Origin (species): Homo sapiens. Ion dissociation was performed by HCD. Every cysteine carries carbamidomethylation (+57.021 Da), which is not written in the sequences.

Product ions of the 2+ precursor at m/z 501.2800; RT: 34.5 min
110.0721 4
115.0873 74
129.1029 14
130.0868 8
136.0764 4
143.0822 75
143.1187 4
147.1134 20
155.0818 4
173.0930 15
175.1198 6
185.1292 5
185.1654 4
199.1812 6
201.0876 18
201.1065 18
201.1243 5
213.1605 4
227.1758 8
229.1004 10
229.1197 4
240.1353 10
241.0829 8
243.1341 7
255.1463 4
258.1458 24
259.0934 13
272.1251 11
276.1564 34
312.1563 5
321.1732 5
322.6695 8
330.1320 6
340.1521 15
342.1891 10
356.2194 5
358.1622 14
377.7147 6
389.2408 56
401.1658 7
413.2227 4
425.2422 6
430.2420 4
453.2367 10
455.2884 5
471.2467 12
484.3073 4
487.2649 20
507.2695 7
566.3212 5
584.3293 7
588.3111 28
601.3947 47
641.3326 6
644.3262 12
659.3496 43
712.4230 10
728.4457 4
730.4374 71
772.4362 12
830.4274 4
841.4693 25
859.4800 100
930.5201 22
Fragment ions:
147.1134 → y(1) +K
276.1564 → y(2) +E
389.2408 → y(3) +L
601.3947 → y(5) +VL
730.4374 → y(6) +E
859.4800 → y(7) +E
430.2420 → y(7) 2+
930.5201 → y(8) +A
143.0822 → b(2) +AA
272.1251 → b(3) +E
401.1658 → b(4) +E
129.1029 → y(1)-H2O
130.0868 → y(1)-NH3
258.1458 → y(2)-H2O
712.4230 → y(6)-H2O
841.4693 → y(7)-H2O
115.0873 → a(2)
173.0930 → internal AE-CO
185.1654 → internal VL-CO
199.1812 → internal LL-CO
201.0876 → internal AE
201.1243 → internal EV-CO
213.1605 → internal VL
227.1758 → internal LL
229.1197 → internal EV
241.0829 → internal EE-H2O
243.1341 → internal LE
259.0934 → internal EE
330.1320 → internal AEE
340.1521 → internal EEV-H2O
356.2194 → internal LLE
358.1622 → internal EEV
455.2884 → internal EVLL
471.2467 → internal EEVL
Best candidate: AAEEVLLEK
Confidence: high, 99%
Close rivals: none found
PTMs: none | Molecular formula: C44H76N10O16 | Calculated monoisotopic mass: 1000.5441 Da | Precursor error: +1.4 ppm | Species: Homo sapiens | Measured neutral mass: 1000.545 Da | Order not fixed by the main ion series: V5-L6